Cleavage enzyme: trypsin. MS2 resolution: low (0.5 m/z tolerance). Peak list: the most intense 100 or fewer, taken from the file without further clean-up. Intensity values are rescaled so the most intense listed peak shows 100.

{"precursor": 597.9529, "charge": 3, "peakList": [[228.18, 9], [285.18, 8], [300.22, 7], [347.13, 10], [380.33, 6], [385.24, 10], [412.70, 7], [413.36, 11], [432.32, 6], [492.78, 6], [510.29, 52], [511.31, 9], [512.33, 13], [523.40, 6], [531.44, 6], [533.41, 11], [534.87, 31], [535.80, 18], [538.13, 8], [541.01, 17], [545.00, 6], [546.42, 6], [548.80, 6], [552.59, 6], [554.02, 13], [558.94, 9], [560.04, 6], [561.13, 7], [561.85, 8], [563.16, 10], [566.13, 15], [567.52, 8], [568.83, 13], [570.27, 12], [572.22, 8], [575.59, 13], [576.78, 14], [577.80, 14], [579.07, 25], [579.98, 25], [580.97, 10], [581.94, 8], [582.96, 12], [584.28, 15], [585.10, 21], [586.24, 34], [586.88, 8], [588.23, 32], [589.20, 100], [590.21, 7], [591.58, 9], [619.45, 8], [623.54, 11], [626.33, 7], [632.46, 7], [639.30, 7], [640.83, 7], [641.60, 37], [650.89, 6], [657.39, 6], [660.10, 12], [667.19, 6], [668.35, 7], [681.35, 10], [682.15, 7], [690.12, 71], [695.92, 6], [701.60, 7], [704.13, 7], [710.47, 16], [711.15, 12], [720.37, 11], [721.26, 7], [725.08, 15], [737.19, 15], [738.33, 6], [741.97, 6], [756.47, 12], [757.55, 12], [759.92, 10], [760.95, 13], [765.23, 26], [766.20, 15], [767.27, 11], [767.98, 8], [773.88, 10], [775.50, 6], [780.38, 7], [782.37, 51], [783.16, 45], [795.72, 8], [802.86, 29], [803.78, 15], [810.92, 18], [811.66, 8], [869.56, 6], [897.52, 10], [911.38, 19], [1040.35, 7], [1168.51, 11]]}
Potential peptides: {"LADLPESGQEQLYDGR picked at isotope +1": "85%"}
Theoretical neutral mass: 1789.8483 Da
Share of listed intensity explained: 20%
Bond coverage: 9 of 15
Measured neutral mass: 1790.837 Da (M+1 peak)
Peaks accounted for: y12++ (690.12); y4+ or b5+ (510.29); y11++ or b12++ (641.60); b11++ (585.10); b9+ (911.38); y10++ (576.78); b4+ (413.36); y9++ (533.41); b11+ (1168.51); y3+ (347.13); b14++ (780.38); b6+ (639.30); b3+ (300.22); b10+ (1040.35)